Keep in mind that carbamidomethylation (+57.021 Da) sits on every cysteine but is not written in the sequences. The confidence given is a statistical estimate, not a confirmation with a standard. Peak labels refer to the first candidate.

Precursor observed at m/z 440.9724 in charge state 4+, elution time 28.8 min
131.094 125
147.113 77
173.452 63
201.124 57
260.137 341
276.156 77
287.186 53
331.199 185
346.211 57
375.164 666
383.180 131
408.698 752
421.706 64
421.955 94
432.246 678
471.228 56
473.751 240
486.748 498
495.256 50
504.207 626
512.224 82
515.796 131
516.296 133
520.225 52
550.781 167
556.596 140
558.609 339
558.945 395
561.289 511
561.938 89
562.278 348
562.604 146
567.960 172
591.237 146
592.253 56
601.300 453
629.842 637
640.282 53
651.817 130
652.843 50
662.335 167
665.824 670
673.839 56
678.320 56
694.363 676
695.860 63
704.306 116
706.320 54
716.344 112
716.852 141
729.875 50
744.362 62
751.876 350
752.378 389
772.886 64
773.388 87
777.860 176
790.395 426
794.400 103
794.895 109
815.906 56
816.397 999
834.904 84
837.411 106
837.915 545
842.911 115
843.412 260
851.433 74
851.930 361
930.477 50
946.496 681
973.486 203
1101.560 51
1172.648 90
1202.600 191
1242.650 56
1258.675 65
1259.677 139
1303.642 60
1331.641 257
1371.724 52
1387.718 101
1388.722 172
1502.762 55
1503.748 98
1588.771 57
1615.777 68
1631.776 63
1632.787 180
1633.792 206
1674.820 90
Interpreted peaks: 147.113 = y_1 +K | 276.156 = y_2 +E | 520.225 = y_4 +ED | 704.306 = y_6 +PS | 131.094 = z_1 +K | 260.137 = z_2 +E | 375.164 = z_3 +D | 504.207 = z_4 +E | 591.237 = z_5 +S | 408.698 = z_7++ +KP | 486.748 = z_8++ +R | 550.781 = z_9++ +Q | 601.300 = z_10++ +T | 665.824 = z_11++ +E | 716.344 = z_12++ +T | 772.886 = z_13++ +I | 837.411 = z_14++ +E | 558.609 = z_14+++ | 331.199 = c_3 +AEI | 432.246 = c_4 +T | 561.289 = c_5 +E | 662.335 = c_6 +T | 790.395 = c_7 +Q | 946.496 = c_8 +R | 473.751 = c_8++ | 1258.675 = c_11 +KPS | 629.842 = c_11++ | 1387.718 = c_12 +E | 694.363 = c_12++ | 751.876 = c_13++ +D | 1631.776 = c_14 +E | 1101.560 = z_9+H | 1202.600 = z_10+H | 1331.641 = z_11+H | 1674.820 = z_14+H | 558.945 = z_14+++ isotope | 716.852 = z_12++ isotope | 752.378 = c_13++ isotope | 773.388 = z_13++ isotope
Best candidate: AEITETQRKPSEDEK (prob. 99%)
Precursor mass error: +0.9 ppm; Backbone bonds with an ion: 13 of 14; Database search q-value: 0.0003; Source protein: EH domain-binding protein 1 (Ehbp1, Q69ZW3); Stretches of unproven order: K9-P10

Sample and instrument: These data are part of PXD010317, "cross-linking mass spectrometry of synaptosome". The sample originates from Mus musculus. Sample details: run type: fraction series; strain: C57BL/6; material: cerebellum; extract: synaptosome fraction; treatment: DSSO cross-linking; fraction: SCX fraction 18. The peptides come from proteins digested with trypsin. MS2 spectra: ETD, acquired on LTQ Orbitrap Elite.